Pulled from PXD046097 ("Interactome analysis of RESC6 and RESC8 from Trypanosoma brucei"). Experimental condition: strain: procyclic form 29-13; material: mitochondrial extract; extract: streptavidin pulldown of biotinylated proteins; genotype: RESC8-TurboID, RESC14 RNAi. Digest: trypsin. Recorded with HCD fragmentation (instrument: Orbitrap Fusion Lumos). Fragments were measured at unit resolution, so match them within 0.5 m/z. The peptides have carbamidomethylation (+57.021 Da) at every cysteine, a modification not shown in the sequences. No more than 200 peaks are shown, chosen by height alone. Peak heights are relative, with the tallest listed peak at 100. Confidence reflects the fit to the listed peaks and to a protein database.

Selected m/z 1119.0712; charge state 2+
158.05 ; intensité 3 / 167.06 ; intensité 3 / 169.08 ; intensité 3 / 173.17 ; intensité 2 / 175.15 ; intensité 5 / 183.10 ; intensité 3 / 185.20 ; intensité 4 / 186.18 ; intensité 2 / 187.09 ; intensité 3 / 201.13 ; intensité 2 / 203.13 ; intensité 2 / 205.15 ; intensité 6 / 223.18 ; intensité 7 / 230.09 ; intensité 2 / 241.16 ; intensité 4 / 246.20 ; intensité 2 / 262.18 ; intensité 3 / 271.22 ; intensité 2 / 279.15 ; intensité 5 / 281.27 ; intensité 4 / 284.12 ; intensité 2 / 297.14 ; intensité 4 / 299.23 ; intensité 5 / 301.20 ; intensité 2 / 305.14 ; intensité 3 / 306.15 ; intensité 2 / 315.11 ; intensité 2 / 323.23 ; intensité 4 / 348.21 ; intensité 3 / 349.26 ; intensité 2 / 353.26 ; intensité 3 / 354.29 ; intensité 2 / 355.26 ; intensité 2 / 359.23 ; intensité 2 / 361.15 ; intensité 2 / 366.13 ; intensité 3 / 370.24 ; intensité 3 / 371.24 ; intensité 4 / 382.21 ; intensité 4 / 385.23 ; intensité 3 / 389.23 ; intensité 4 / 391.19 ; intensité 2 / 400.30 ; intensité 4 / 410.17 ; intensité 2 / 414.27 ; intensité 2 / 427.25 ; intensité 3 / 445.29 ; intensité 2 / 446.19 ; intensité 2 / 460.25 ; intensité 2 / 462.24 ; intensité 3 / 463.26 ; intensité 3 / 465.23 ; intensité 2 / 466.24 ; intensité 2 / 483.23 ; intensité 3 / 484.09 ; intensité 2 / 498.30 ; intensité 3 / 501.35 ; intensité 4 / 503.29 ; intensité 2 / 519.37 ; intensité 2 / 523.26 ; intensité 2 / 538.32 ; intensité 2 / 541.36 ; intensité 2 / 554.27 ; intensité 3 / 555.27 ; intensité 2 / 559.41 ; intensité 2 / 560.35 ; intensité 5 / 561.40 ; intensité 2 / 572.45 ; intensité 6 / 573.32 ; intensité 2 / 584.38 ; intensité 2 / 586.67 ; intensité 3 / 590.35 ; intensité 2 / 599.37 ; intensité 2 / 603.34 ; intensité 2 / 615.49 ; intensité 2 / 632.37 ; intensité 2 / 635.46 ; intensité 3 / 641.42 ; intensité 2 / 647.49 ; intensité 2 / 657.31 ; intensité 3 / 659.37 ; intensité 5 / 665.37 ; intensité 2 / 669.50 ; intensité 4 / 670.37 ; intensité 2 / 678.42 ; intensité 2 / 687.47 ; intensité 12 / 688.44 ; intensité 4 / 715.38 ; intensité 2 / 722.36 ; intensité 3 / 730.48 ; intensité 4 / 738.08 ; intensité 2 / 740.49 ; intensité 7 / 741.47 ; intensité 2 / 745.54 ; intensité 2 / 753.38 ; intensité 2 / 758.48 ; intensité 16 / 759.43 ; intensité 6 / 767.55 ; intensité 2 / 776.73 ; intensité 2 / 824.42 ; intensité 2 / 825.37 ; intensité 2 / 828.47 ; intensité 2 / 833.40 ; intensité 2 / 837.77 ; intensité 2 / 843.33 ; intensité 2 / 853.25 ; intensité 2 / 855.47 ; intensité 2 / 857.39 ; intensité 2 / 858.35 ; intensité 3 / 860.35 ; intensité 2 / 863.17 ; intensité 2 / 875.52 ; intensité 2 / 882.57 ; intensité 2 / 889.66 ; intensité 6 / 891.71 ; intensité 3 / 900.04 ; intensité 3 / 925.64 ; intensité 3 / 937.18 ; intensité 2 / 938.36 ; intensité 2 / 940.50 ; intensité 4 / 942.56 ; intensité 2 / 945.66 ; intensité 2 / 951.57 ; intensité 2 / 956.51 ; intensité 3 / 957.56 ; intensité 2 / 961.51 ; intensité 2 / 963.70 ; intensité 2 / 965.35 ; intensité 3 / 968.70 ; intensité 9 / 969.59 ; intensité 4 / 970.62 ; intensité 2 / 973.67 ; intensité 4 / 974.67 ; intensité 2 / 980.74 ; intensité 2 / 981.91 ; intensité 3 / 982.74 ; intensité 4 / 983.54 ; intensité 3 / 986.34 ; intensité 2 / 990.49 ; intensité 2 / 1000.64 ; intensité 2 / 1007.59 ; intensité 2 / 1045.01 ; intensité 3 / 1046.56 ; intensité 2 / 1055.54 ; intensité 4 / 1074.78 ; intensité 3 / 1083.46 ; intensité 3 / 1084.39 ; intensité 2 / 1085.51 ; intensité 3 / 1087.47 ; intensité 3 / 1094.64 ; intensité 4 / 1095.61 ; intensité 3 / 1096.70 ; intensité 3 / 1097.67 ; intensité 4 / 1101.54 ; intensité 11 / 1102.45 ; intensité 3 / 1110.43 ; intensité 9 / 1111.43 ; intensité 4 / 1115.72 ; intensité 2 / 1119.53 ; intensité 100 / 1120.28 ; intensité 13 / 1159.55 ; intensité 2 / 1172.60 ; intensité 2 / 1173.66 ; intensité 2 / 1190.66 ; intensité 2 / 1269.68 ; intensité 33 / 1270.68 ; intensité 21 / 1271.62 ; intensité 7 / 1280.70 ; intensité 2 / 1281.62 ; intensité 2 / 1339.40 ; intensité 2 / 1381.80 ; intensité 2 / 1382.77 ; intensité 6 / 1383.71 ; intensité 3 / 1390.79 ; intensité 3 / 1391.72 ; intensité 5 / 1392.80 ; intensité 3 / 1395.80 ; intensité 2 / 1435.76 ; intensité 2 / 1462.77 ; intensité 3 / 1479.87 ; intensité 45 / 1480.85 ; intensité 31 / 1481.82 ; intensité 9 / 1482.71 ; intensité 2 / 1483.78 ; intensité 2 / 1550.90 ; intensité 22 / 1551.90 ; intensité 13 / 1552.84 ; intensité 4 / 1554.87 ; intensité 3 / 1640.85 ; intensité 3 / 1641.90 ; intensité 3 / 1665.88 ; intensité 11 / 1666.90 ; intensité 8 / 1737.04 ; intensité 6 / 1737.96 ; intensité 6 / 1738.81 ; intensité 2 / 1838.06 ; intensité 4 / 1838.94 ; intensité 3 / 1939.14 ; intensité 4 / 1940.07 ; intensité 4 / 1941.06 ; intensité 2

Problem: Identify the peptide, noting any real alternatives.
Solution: KAVTTADAPLPSCTFNTTVSR (99%)

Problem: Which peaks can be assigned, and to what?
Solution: 175.15 (y1), 262.18 (y2), 824.42 (y7), 925.64 (y8), 1085.51 (y9), 1172.60 (y10), 1269.68 (y11), 1382.77 (y12), 1479.87 (y13), 1550.90 (y14), 1665.88 (y15), 1737.04 (y16), 1838.06 (y17), 1939.14 (y18), 299.23 (b3), 400.30 (b4), 501.35 (b5), 572.45 (b6), 687.47 (b7), 758.48 (b8), 855.47 (b9), 968.70 (b10), 445.29 (y4-17), 1462.77 (y13-17), 281.27 (b3-18), 382.21 (b4-18), 669.50 (b7-18), 740.49 (b8-18), 951.57 (b10-17), 1395.80 (b14-18), 271.22 (a3), 730.48 (a8), 1110.43 (precursor-18^2), 573.32 (b6 13C), 688.44 (b7 13C), 759.43 (b8 13C), 969.59 (b10 13C), 1270.68 (y11 13C), 1383.71 (y12 13C), 1480.85 (y13 13C), 1551.90 (y14 13C), 1666.90 (y15 13C), 1737.96 (y16 13C), 1838.94 (y17 13C), 1940.07 (y18 13C)